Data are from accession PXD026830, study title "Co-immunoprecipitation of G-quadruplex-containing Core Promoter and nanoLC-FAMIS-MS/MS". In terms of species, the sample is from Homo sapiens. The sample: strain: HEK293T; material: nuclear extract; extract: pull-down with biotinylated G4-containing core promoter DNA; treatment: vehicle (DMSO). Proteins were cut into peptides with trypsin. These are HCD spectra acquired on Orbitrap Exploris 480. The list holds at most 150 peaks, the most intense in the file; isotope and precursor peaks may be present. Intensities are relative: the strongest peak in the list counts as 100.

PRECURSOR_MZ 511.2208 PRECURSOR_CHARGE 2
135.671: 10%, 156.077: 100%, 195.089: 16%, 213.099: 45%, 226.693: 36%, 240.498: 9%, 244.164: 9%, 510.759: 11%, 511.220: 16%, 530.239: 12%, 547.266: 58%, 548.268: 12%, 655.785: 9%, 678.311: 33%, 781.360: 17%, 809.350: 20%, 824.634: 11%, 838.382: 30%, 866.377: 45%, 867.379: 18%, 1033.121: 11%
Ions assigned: 156.077 y1+; 213.099 y2+; 547.266 b4+; 678.311 b5+; 809.350 b6+; 866.377 b7+; 195.089 y2-H2O+; 530.239 b4-NH3+; 838.382 a7+; 548.268 b4+ isotope; 867.379 b7+ isotope
ID: RFQDMMGH (prob. 99%)
Modifications: none | Mass error: +0.1 ppm | Intensity explained: 74% | Backbone bonds with an ion: 4 of 7 | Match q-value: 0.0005 | Neutral mass: 1020.427 Da